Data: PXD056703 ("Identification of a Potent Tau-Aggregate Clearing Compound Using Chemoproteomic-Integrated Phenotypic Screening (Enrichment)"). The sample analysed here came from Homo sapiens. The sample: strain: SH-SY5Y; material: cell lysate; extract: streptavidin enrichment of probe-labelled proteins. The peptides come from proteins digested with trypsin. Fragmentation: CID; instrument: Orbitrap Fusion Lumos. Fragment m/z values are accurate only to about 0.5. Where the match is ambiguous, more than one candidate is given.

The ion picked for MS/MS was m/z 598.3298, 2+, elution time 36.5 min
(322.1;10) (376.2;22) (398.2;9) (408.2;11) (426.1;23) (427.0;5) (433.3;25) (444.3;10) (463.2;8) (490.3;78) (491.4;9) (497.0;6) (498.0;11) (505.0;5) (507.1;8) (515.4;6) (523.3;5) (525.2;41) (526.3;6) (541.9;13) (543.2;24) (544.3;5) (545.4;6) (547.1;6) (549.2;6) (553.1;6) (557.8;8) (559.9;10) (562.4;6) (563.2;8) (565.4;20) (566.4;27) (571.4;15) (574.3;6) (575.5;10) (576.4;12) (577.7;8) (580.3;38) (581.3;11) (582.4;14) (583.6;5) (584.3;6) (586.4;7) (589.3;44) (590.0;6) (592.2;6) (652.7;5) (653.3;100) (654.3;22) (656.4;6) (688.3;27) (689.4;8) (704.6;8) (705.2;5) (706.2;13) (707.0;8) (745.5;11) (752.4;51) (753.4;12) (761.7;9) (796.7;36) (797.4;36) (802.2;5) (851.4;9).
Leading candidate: EGGTVVYGGK(tmt), 99%
Calculated monoisotopic mass: 1194.6447 Da; Error: +0.3 ppm; Intensity explained: 53%; Backbone bonds with an ion: 6 of 9; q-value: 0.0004; Order not fixed by the main ion series: E1-T4
Annotated peaks:
mz,ion
376.2,y1
426.1,b5-H2O
427.0,b5-H2O isotope
433.3,y2
444.3,b5
490.3,y3
491.4,y3 isotope
525.2,b6-H2O
526.3,b6-H2O isotope
543.2,b6
544.3,b6 isotope
589.3,parent-H2O++
653.3,y4
654.3,y4 isotope
688.3,b7-H2O
689.4,b7-H2O isotope
706.2,b7
752.4,y5
753.4,y5 isotope
851.4,y6